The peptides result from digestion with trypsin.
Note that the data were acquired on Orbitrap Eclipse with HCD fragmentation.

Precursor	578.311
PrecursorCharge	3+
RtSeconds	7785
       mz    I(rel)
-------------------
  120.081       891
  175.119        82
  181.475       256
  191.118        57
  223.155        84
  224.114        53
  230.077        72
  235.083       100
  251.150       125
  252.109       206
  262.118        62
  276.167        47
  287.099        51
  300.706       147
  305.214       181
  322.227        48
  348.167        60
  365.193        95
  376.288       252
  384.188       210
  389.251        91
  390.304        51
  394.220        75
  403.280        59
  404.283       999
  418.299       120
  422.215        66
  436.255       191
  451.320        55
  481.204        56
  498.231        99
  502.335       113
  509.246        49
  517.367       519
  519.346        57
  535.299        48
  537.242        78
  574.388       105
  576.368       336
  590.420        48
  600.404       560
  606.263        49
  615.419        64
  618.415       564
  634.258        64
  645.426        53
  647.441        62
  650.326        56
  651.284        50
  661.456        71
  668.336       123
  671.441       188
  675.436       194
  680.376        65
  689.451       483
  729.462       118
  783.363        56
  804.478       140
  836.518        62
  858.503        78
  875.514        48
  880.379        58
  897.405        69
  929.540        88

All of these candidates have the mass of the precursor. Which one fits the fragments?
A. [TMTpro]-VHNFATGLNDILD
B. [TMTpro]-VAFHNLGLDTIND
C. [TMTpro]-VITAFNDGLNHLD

C, namely [TMTpro]-VITAFNDGLNHLD.

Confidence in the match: 99%
Assignments: 384.188 -> y_3+ | 498.231 -> y_4+ | 668.336 -> y_6+ | 783.363 -> y_7+ | 897.405 -> y_8+ | 404.283 -> b_1+ | 517.367 -> b_2+ | 618.415 -> b_3+ | 689.451 -> b_4+ | 836.518 -> b_5+ | 481.204 -> y_4-NH3+ | 650.326 -> y_6-H2O+ | 880.379 -> y_8-NH3+ | 600.404 -> b_3-H2O+ | 671.441 -> b_4-H2O+ | 376.288 -> a_1+ | 590.420 -> a_3+ | 661.456 -> a_4+ | 223.155 -> internal-HL-CO | 224.114 -> internal-NH-CO | 230.077 -> internal-ND | 251.150 -> internal-HL | 252.109 -> internal-NH | 262.118 -> internal-FN | 287.099 -> internal-NDG | 365.193 -> internal-LNH | 422.215 -> internal-GLNH | 120.081 -> imm(F) | 305.214 -> cleaved tag